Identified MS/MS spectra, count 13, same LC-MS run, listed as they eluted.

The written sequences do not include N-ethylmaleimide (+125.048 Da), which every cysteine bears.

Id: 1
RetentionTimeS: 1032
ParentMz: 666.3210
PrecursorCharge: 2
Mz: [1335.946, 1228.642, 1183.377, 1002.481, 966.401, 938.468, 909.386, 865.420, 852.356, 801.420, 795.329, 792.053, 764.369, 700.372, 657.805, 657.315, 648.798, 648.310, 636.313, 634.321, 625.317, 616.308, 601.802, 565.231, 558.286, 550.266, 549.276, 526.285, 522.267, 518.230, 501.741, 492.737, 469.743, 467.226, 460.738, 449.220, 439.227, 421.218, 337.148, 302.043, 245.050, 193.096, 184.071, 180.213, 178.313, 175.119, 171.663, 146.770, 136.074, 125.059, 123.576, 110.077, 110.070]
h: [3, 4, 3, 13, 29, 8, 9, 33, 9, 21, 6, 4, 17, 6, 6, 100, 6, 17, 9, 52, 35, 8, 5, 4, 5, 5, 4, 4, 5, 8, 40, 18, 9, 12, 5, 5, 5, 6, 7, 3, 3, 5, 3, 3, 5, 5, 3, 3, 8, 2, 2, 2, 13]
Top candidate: ESIHTQNVM(+15.99)TR
Assignment confidence: 0.99
Calculated monoisotopic mass: 1330.6299 Da
Mass error: -1.9 ppm
Cleavages seen: 8 of 10
Neutral mass: 1330.627 Da
Peak annotations:
- imm. H, 110.070
- y1, 175.119
- a4, 439.227
- b4-H2O, 449.220
- b4, 467.226
- y8-CH4SO++, 469.743
- y8-H2O++, 492.737
- y8++, 501.741
- y4, 522.267
- y9-CH4SO++, 526.285
- y9-H2O++, 549.276
- b5-H2O, 550.266
- y9++, 558.286
- y10++, 601.802
- prec-CH4SO++, 634.321
- y5, 636.313
- prec-H2O++, 657.315
- prec-NH3++, 657.805
- y6-CH4SO, 700.372
- y6, 764.369
- y7-CH4SO, 801.420
- y7, 865.420
- y8, 1002.481

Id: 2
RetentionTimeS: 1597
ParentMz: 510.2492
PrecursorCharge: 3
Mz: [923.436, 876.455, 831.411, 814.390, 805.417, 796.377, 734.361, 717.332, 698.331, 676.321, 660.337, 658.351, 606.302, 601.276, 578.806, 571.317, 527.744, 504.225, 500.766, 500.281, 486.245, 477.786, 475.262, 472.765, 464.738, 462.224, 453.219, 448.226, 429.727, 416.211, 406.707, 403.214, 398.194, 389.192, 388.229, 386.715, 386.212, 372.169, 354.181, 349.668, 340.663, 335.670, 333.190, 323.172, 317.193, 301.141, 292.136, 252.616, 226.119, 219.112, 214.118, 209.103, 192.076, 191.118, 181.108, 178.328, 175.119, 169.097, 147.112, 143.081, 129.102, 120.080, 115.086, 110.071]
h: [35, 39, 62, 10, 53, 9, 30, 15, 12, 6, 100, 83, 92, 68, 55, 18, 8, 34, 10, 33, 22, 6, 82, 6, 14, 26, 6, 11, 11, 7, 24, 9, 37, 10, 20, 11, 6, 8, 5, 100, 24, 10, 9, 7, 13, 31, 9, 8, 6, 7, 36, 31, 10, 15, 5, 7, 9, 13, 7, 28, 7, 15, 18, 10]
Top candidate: TMRDPPPQMSAAAR
Assignment confidence: 0.99
Calculated monoisotopic mass: 1527.7286 Da
Mass error: -1.9 ppm
Cleavages seen: 10 of 13
From protein: Proteophosphoglycan ppg4 (FGENESH: predicted gene_8.250, A0A0K3CFN4)
Neutral mass: 1527.726 Da
Peak annotations:
- internal AA-CO, 115.086
- internal AA, 143.081
- y1, 175.119
- internal AAA, 214.118
- internal PQ, 226.119
- b4++, 252.616
- b5-H2O++, 292.136
- b5++, 301.141
- y3, 317.193
- internal PPQ, 323.172
- b6-H2O++, 340.663
- b6++, 349.668
- b3-NH3, 372.169
- y4, 388.229
- b3, 389.192
- b7++, 398.194
- y8++, 416.211
- b8-H2O++, 453.219
- b8++, 462.224
- y9++, 464.738
- y5, 475.262
- b4, 504.225
- b9++, 527.744
- b5, 601.276
- y6, 606.302
- b6, 698.331
- y7-NH3, 717.332
- y7, 734.361
- y8-NH3, 814.390
- y8, 831.411
- b8, 923.436

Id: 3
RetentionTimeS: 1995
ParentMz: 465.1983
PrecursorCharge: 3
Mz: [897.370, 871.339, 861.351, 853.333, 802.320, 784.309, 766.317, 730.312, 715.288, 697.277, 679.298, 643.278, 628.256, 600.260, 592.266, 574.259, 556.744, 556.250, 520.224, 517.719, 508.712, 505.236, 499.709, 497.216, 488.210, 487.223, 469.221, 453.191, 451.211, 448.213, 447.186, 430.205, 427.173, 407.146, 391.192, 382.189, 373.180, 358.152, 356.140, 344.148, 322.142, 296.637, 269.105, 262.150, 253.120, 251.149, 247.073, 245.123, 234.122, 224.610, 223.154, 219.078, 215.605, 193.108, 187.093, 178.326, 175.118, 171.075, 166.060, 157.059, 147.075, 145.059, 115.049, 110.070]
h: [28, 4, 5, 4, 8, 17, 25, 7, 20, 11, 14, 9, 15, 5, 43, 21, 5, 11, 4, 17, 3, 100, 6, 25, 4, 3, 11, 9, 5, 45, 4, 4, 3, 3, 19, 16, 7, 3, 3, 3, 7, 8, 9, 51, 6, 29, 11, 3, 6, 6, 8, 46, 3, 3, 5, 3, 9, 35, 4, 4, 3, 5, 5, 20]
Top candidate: DMLHMSSSGGESR
Assignment confidence: 0.99
Calculated monoisotopic mass: 1392.5762 Da
Mass error: -2.2 ppm
Cleavages seen: 11 of 12
From protein: BY PROTMAP: gi|472586646|gb|EMS24165.1| arrestin/PY protein 1 [Rhodosporidium toruloides NP11] gi|647398058|emb|CDR41665.1| RHTO0S06e03994g1_1 [Rhodosporidium toruloides] (FGENESH: predicted gene_3.343, A0A0K3CFP9)
Neutral mass: 1392.573 Da
Peak annotations:
- imm. H, 110.070
- internal GG, 115.049
- internal SG, 145.059
- y1, 175.118
- y3-H2O++, 187.093
- y4-H2O++, 215.605
- a2, 219.078
- internal LH-CO, 223.154
- y4++, 224.610
- y2-NH3, 245.123
- b2, 247.073
- internal LH, 251.149
- y5++, 253.120
- y2, 262.150
- internal HM, 269.105
- y6++, 296.637
- internal HMS, 356.140
- b6++, 358.152
- y3-H2O, 373.180
- internal MLH, 382.189
- y3, 391.192
- y4-H2O, 430.205
- y4, 448.213
- a4, 469.221
- y5-H2O, 487.223
- y5-NH3, 488.210
- b4, 497.216
- y5, 505.236
- y10-H2O++, 508.712
- y10++, 517.719
- y11++, 574.259
- y6, 592.266
- a5, 600.260
- b5, 628.256
- y7, 679.298
- b6-H2O, 697.277
- b6, 715.288
- b7-H2O, 784.309
- b7, 802.320
- b8-H2O, 871.339
- y9, 897.370

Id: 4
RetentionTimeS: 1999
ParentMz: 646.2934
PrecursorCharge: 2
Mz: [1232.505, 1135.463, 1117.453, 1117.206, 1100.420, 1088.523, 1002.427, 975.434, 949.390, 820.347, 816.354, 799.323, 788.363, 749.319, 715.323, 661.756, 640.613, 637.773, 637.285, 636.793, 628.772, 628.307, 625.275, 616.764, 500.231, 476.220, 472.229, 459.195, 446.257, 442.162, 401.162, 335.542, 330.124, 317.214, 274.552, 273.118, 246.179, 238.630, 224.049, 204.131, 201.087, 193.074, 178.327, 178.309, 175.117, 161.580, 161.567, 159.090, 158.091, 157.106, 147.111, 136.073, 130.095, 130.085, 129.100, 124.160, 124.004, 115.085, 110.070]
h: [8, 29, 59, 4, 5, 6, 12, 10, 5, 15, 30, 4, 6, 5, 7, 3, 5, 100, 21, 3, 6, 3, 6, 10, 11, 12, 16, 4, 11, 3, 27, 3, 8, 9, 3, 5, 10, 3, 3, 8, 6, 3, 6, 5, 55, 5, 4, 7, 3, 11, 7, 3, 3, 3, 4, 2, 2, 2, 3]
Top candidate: RWEASGEWDR
Assignment confidence: 0.99
Calculated monoisotopic mass: 1290.5741 Da
Mass error: -1.5 ppm
Cleavages seen: 7 of 9
Neutral mass: 1290.572 Da
Peak annotations:
- y1-H2O, 157.106
- y1-NH3, 158.091
- imm. W, 159.090
- y1, 175.117
- y2-NH3, 273.118
- y3-NH3, 459.195
- b3, 472.229
- y3, 476.220
- prec-H2O++, 637.285
- prec-NH3++, 637.773
- y6, 749.319
- a7, 788.363
- b7-NH3, 799.323
- b7, 816.354
- y7, 820.347
- y8, 949.390
- b8, 1002.427
- b9-NH3, 1100.420
- b9, 1117.453
- y9, 1135.463

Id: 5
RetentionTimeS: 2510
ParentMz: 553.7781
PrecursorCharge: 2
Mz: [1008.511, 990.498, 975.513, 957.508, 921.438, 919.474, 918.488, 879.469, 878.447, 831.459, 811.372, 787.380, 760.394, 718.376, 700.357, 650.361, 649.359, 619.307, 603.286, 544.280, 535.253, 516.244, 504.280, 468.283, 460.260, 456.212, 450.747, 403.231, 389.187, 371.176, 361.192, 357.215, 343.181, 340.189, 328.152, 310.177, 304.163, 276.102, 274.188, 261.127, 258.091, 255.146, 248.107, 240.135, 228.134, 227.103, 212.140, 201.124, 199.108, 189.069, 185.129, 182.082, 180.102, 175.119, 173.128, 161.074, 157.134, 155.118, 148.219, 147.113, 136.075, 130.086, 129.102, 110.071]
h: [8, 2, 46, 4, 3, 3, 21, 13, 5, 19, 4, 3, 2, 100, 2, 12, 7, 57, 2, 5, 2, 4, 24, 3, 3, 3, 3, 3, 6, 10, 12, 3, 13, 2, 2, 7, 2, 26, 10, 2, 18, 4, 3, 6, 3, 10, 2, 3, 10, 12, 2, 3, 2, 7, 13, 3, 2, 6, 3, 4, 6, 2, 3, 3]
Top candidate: MGSIVDTEVR
Assignment confidence: 0.99
Calculated monoisotopic mass: 1105.5438 Da
Mass error: -1.9 ppm
Cleavages seen: 9 of 9
Neutral mass: 1105.542 Da
Peak annotations:
- a2, 161.074
- internal SI-CO, 173.128
- y1, 175.119
- b2, 189.069
- internal SI, 201.124
- a3, 248.107
- b3-H2O, 258.091
- y2, 274.188
- b3, 276.102
- internal GSIV, 357.215
- a4, 361.192
- b4-H2O, 371.176
- b4, 389.187
- y3, 403.231
- y8-H2O++, 450.747
- y4, 504.280
- b6, 603.286
- y5, 619.307
- y6, 718.376
- y7, 831.459
- y8, 918.488
- y9-H2O, 957.508
- y9, 975.513

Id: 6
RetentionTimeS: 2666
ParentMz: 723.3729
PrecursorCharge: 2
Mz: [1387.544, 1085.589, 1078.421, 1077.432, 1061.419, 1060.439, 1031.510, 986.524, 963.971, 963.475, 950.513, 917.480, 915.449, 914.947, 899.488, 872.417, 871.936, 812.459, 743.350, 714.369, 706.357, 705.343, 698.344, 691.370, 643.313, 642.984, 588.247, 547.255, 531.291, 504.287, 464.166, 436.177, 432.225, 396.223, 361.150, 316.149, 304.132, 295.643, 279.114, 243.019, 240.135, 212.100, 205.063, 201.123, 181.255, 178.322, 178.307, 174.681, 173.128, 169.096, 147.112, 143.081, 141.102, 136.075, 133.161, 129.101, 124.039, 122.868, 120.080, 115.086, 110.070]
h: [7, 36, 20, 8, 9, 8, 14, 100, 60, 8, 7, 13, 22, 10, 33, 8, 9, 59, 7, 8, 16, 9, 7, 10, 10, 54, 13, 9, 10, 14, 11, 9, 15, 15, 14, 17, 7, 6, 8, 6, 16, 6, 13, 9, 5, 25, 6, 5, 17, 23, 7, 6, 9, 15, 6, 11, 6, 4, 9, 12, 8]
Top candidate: GVGM(+15.99)VSSPLATSAPR
Assignment confidence: 0.90
Calculated monoisotopic mass: 1444.7344 Da
Mass error: -2.2 ppm
Cleavages seen: 5 of 14
Neutral mass: 1444.731 Da
Peak annotations:
- a2, 129.101
- internal VGM(+15.99), 304.132
- b4, 361.150
- b5-CH4SO, 396.223
- y5, 531.291
- b6, 547.255
- prec-CH4SO++, 691.370
- prec-H2O++, 714.369
- y8, 812.459
- y9, 899.488
- b10, 915.449
- y10, 986.524
- y11, 1085.589

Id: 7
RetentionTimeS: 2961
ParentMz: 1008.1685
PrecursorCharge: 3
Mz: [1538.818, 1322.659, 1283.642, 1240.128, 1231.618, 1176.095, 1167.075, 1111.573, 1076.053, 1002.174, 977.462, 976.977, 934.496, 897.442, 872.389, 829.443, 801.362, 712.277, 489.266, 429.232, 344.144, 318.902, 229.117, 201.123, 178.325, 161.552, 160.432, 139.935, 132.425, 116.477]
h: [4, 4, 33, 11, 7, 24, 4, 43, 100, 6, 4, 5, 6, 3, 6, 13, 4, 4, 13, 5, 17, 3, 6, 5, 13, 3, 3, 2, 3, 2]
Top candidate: VEDLSQEAPADTVEAGRPASAVPTAAPASSK
Assignment confidence: 0.90
Calculated monoisotopic mass: 3021.4891 Da
Mass error: -1.8 ppm
Cleavages seen: 11 of 30
Neutral mass: 3021.484 Da
Peak annotations:
- a2, 201.123
- b2, 229.117
- b3, 344.144
- y5, 489.266
- b7, 801.362
- y9, 829.443
- b8, 872.389
- y20++, 934.496
- prec-H2O+++, 1002.174
- y23++, 1076.053
- y24++, 1111.573
- y25++, 1176.095
- y26-NH3++, 1231.618
- y26++, 1240.128
- y27++, 1283.642
- y17, 1538.818

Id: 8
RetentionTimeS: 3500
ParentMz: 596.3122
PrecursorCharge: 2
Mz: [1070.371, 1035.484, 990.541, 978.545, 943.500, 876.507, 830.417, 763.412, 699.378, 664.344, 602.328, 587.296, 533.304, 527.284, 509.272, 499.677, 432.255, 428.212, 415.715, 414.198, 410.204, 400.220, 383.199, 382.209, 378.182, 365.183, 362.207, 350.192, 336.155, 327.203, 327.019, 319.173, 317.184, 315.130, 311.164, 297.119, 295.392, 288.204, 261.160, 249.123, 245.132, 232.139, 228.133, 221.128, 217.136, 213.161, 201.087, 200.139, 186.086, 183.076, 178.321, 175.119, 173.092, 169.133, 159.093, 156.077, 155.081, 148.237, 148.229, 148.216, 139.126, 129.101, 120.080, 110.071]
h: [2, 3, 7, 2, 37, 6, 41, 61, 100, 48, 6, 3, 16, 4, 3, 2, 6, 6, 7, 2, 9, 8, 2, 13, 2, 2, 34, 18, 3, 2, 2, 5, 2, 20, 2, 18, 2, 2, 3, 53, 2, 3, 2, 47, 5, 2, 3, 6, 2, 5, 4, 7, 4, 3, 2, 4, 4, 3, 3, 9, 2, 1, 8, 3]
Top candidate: TFIMPGQELR
Assignment confidence: 0.95
Calculated monoisotopic mass: 1190.6118 Da
Mass error: -1.6 ppm
Cleavages seen: 6 of 9
Neutral mass: 1190.610 Da
Peak annotations:
- imm. F, 120.080
- internal PG, 155.081
- y1, 175.119
- internal GQ, 186.086
- internal IM-CO, 217.136
- a2, 221.128
- internal IM, 245.132
- b2, 249.123
- internal FI, 261.160
- y2, 288.204
- y6++, 350.192
- b3, 362.207
- y3-NH3, 400.220
- y7++, 415.715
- y5, 602.328
- y6, 699.378
- y7, 830.417
- y8, 943.500
Likely interfering peptide: EANIVMTLSGR (2+, m/z 595.81): b2 201.087, y2 232.139, b3 315.130, y3 319.173, b4 428.212, y4 432.255, b5 527.284, y5 533.304, y6 664.344, y7 763.412, y9 990.541

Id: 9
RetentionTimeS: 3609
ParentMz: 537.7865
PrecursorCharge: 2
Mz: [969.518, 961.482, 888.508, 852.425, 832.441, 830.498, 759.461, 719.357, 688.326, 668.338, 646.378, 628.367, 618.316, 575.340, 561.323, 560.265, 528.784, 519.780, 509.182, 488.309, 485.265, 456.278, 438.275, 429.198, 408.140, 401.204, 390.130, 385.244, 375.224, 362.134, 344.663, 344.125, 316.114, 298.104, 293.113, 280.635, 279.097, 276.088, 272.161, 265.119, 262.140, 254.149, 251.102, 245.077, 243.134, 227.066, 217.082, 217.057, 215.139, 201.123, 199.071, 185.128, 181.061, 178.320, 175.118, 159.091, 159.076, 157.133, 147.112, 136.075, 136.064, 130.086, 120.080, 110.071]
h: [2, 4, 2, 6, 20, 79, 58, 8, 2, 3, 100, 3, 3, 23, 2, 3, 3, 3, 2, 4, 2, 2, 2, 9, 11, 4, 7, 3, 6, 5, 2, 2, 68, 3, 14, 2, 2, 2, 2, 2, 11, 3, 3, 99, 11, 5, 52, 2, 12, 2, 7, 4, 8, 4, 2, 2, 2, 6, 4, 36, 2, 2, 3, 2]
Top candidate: DEAIASLIDK
Assignment confidence: 0.99
Calculated monoisotopic mass: 1073.5605 Da
Mass error: -1.9 ppm
Cleavages seen: 8 of 9
Neutral mass: 1073.558 Da
Peak annotations:
- y1-NH3, 130.086
- y1, 147.112
- internal AI-CO, 157.133
- internal AS, 159.076
- internal AI, 185.128
- internal SL, 201.123
- a2, 217.082
- b2-H2O, 227.066
- b2, 245.077
- internal IAS-H2O, 254.149
- y2, 262.140
- internal IAS, 272.161
- b3-H2O, 298.104
- b3, 316.114
- y3, 375.224
- internal IASL, 385.244
- a4, 401.204
- b4, 429.198
- y4, 488.309
- prec-H2O++, 528.784
- y5, 575.340
- y6-H2O, 628.367
- y6, 646.378
- y7, 759.461
- y8, 830.498

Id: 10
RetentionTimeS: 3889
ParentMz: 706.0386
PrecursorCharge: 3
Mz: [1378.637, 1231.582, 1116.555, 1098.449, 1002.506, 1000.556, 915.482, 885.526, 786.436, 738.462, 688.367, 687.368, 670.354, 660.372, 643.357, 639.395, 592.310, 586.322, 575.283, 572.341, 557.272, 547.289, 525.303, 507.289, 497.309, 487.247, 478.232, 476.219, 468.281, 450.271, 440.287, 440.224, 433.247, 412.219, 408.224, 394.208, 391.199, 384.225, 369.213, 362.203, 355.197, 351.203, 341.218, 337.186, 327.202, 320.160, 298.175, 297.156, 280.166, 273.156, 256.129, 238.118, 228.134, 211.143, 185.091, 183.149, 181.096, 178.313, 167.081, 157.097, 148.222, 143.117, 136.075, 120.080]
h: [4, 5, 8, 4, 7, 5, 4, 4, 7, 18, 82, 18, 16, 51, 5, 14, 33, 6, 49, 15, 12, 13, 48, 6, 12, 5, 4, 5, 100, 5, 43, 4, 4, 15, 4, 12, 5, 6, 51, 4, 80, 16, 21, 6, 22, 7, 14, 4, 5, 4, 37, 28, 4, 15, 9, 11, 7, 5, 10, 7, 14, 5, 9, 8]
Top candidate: RALNALVFDGGSEVDPITNK
Assignment confidence: 0.90
Calculated monoisotopic mass: 2115.0960 Da
Mass error: -1.0 ppm
Cleavages seen: 10 of 19
From protein: RNase III domain-containing protein (AAT19DRAFT_12885, A0A2T0ACZ2)
Neutral mass: 2115.094 Da
Peak annotations:
- imm. F, 120.080
- y3, 362.203
- y5, 572.341
- b12-H2O++, 592.310
- b6, 639.395
- y6, 687.368
- b7, 738.462
- y7, 786.436
- b8, 885.526
- y8, 915.482
- b9, 1000.556
- y9, 1002.506
- y11, 1116.555
- y12, 1231.582
- y13, 1378.637

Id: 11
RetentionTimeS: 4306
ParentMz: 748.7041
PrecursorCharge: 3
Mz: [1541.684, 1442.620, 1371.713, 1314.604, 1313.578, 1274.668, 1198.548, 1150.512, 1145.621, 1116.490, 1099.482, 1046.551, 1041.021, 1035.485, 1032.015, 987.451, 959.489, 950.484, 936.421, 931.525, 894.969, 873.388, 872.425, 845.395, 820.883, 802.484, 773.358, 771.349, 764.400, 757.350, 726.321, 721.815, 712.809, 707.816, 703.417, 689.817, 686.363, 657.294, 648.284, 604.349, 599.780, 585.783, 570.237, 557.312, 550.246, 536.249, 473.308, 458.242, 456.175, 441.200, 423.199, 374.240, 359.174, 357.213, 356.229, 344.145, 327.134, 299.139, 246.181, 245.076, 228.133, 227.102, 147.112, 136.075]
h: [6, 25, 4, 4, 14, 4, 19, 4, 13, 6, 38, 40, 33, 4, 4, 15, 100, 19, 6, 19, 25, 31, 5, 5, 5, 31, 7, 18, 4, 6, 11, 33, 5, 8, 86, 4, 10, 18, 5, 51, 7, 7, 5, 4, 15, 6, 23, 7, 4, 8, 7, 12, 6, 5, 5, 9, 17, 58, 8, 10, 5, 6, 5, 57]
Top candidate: YYENRFPEVDEVVMVQVK
Assignment confidence: 0.99
Calculated monoisotopic mass: 2243.0933 Da
Mass error: -1.2 ppm
Cleavages seen: 16 of 17
Neutral mass: 2243.090 Da
Peak annotations:
- imm. Y, 136.075
- y1, 147.112
- internal PE, 227.102
- internal VQ, 228.133
- internal DE, 245.076
- y2, 246.181
- a2, 299.139
- b2, 327.134
- internal EVD, 344.145
- y3-H2O, 356.229
- y3-NH3, 357.213
- internal MVQ, 359.174
- y3, 374.240
- internal PEVD, 441.200
- b3, 456.175
- internal VMVQ, 458.242
- y4, 473.308
- b8++, 550.246
- internal PEVDE, 570.237
- b9++, 599.780
- y5, 604.349
- b10-H2O++, 648.284
- b10++, 657.294
- y12++, 686.363
- y6, 703.417
- b11-H2O++, 712.809
- b11++, 721.815
- b5, 726.321
- b12++, 771.349
- y7, 802.484
- b13++, 820.883
- a6, 845.395
- b6, 873.388
- y15++, 894.969
- y8, 931.525
- y16-H2O++, 950.484
- y16++, 959.489
- y17-H2O++, 1032.015
- y17++, 1041.021
- y9, 1046.551
- b8, 1099.482
- y10, 1145.621
- b9, 1198.548
- y11, 1274.668
- b10, 1313.578
- y12, 1371.713
- b11, 1442.620
- b12, 1541.684

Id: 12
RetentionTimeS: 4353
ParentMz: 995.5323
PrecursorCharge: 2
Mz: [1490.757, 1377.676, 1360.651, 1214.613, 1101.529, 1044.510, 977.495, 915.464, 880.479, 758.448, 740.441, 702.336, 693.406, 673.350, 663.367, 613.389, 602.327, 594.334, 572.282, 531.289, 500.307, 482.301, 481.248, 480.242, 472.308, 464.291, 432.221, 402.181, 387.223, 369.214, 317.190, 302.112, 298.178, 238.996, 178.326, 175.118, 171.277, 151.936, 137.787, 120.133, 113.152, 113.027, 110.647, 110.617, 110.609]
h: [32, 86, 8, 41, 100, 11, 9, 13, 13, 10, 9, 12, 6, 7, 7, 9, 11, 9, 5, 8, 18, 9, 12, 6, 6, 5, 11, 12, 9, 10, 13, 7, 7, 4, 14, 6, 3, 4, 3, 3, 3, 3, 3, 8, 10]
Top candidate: LATTLIYLGENQAAVDAAR
Assignment confidence: 0.99
Calculated monoisotopic mass: 1989.0531 Da
Mass error: -1.5 ppm
Cleavages seen: 12 of 18
Neutral mass: 1989.050 Da
Peak annotations:
- y1, 175.118
- y3, 317.190
- b4-H2O, 369.214
- b4, 387.223
- y4, 432.221
- b5-H2O, 482.301
- b5, 500.307
- y5, 531.289
- y6, 602.327
- b6, 613.389
- b7-H2O, 758.448
- y9, 915.464
- y10, 1044.510
- y11, 1101.529
- y12, 1214.613
- y13-NH3, 1360.651
- y13, 1377.676
- y14, 1490.757

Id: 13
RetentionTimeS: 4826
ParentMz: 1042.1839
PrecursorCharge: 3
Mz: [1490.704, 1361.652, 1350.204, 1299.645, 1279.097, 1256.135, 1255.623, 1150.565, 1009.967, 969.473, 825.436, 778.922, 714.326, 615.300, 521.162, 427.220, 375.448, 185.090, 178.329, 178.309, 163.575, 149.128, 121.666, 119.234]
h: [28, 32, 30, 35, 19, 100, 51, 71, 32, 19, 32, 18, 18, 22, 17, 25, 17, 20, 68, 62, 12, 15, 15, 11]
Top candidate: PSLETSPLPLADSLDQVYTQAALSHEGER
Assignment confidence: 0.90
Calculated monoisotopic mass: 3123.5360 Da
Mass error: -2.0 ppm
Cleavages seen: 8 of 28
Neutral mass: 3123.530 Da
Peak annotations:
- b2, 185.090
- b4, 427.220
- b6, 615.300
- y6, 714.326
- b8, 825.436
- y9, 969.473
- y18++, 1009.967
- y21++, 1150.565
- y23++, 1255.623
- y23++ isotope, 1256.135
- y12, 1361.652

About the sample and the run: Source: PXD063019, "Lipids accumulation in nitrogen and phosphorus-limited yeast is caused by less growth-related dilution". The study covers Yarrowia lipolytica and Rhodotorula toruloides. Cryomilled cells lysed in SDS, reduced, NEM-alkylated, methanol-chloroform precipitated, UPS2 spiked, LysC/trypsin digested, medium-pH reverse-phase fractionated into 24 fractions; label-free DDA on nLC-1200 with Orbitrap Fusion Lumos, 90-min gradient. The sample: strain: IFO0880; material: cells; method: label-free data-dependent acquisition, Orbitrap Fusion Lumos. Cleaved with trypsin. For these spectra the fragmentation method was HCD.